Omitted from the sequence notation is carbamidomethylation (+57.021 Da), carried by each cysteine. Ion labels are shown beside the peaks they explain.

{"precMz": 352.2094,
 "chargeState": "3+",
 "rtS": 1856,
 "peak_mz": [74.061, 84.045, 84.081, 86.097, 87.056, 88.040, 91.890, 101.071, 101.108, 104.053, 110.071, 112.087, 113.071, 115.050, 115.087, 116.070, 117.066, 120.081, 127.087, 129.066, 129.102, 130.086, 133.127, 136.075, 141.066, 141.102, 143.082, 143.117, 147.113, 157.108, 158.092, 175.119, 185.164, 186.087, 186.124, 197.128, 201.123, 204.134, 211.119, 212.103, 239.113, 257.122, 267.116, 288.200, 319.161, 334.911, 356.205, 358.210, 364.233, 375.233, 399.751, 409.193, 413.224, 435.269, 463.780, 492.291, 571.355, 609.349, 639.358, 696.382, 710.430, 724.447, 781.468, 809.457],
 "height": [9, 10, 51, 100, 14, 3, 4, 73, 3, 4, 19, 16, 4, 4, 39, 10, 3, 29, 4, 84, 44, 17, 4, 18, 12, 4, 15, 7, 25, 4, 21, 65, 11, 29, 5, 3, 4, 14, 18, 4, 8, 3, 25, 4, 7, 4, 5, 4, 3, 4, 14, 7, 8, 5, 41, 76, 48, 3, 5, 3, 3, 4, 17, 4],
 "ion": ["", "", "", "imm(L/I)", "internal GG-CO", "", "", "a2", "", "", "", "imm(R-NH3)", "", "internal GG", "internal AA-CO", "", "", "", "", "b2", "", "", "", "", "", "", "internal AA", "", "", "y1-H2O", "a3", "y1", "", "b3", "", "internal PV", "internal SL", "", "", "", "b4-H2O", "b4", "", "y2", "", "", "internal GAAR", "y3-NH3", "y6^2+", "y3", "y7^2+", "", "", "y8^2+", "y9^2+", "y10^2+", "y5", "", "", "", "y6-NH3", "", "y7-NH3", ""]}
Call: AGGAARPVSLR 99%
PTMs: none; Elemental formula: C44H79N17O13; Mass error: +1.9 ppm; Intensity explained: 64%; Bond coverage: 9 of 10; Protein: Sterile alpha motif domain-containing protein 1 (SAMD1, Q6SPF0); Residues: 242-252; Taxon: Homo sapiens; Precursor neutral mass: 1053.606 Da; Stretches of unproven order: P7-V8

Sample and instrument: Taxonomy: Homo sapiens. Conditions of this sample: material: cultured cells; fraction: HILIC fraction 12. The proteins had been digested by trypsin. Ions fragmented via HCD.